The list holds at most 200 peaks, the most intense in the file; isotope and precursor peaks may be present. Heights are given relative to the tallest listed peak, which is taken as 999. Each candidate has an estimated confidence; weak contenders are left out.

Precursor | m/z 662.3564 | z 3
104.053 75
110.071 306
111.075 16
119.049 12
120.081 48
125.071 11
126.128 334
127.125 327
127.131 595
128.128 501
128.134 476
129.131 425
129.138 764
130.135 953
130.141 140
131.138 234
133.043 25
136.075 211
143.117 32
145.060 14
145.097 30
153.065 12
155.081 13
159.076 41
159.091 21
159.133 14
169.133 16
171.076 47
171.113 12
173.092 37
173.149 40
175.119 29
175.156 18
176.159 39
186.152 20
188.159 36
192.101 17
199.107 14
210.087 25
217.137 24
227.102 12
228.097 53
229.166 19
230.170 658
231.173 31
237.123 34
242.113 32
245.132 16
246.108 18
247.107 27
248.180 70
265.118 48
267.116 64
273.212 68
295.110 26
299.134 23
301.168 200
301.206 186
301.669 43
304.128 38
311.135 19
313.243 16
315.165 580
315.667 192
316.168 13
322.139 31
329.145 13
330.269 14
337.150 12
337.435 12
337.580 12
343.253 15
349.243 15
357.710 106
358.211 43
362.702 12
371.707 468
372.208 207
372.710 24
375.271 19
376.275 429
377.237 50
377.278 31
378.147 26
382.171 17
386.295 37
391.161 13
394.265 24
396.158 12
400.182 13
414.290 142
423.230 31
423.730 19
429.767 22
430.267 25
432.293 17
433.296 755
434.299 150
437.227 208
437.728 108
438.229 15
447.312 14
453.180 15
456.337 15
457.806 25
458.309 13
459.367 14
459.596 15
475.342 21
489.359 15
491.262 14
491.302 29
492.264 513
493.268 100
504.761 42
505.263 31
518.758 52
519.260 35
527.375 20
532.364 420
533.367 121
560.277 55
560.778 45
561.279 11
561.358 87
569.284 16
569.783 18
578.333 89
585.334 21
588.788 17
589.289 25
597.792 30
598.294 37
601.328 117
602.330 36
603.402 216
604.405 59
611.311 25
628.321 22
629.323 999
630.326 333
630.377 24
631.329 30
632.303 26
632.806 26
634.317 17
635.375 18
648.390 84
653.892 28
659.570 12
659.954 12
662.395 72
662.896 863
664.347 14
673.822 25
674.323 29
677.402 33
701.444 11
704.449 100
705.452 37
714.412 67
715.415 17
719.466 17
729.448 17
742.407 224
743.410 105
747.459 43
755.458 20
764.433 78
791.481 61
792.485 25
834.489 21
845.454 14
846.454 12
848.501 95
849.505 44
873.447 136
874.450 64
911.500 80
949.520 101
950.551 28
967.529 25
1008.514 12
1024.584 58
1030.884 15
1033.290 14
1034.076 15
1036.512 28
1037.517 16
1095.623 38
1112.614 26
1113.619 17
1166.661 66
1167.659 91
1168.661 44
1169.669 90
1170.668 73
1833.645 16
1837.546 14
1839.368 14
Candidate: [TMT6plex]-FDHIMYTGSTAVGK[TMT6plex] - confident
Elemental formula: C84[13C]8H143N19[15N]2O25S | Mass error: -1.0 ppm | Matched intensity: 77% | Bond coverage: 13 of 13 | Protein's organism: Mus musculus | Neutral mass: 1984.047 Da
Assigned peaks:
mz,ion
104.053,M immonium
110.071,H immonium
111.075,H immonium iso1
120.081,F immonium
126.128,tag reporter
127.125,tag reporter
127.131,tag reporter
128.128,tag reporter
128.134,tag reporter
129.131,tag reporter
129.138,tag reporter
130.135,tag reporter
130.141,tag reporter
131.138,tag reporter
136.075,Y immonium
143.117,internal AV-CO
145.060,internal GS
145.097,internal TA-CO
155.081,internal TA-H2O
159.076,internal TG
171.113,internal AV
173.092,internal TA
217.137,internal IM-CO
228.097,internal TGS-H2O
230.170,tag ion
231.173,tag ion iso1
237.123,internal YT-CO
245.132,internal IM
246.108,internal TGS
247.107,internal YT-H2O
265.118,internal YT
267.116,internal MY-CO
295.110,internal MY
304.128,internal YTG-H2O
315.165,b3^2+
315.667,b3^2+ iso1
316.168,b3^2+ iso2
322.139,internal YTG
349.243,a1
362.702,b4-H2O^2+
371.707,b4^2+
372.208,b4^2+ iso1
372.710,b4^2+ iso2
376.275,y1
377.237,b1
377.278,y1 iso1
378.147,internal MYT-H2O
396.158,internal MYT
433.296,y2
434.299,y2 iso1
437.227,b5^2+
437.728,b5^2+ iso1
438.229,b5^2+ iso2
453.180,internal MYTG
492.264,b2
493.268,b2 iso1
518.758,b6^2+
519.260,b6^2+ iso1
532.364,y3
533.367,y3 iso1
560.277,b7-H2O^2+
560.778,b7-H2O^2+ iso1
561.279,b7-H2O^2+ iso2
569.284,b7^2+
569.783,b7^2+ iso1
588.788,b8-H2O^2+
589.289,b8-H2O^2+ iso1
597.792,b8^2+
598.294,b8^2+ iso1
601.328,a3
602.330,a3 iso1
603.402,y4
604.405,y4 iso1
611.311,b3-H2O
629.323,b3
630.326,b3 iso1
631.329,b3 iso2
632.303,b9-H2O^2+
632.806,b9-H2O^2+ iso1
704.449,y5
705.452,y5 iso1
714.412,a4
715.415,a4 iso1
742.407,b4
743.410,b4 iso1
791.481,y6
792.485,y6 iso1
845.454,a5
846.454,a5 iso1
848.501,y7
849.505,y7 iso1
873.447,b5
874.450,b5 iso1
1008.514,a6
1036.512,b6
1037.517,b6 iso1
1112.614,y9
1113.619,y9 iso1

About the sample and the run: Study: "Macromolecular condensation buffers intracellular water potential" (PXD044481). Sample from Mus musculus. Experimental condition: material: primary lung fibroblasts; tmt channels: control, hypoosmotic, hyperosmotic, low temperature, high temperature (duplicates) mixed in one run. The digesting enzyme was trypsin. Tandem mass spectra were obtained on Q Exactive by means of HCD fragmentation.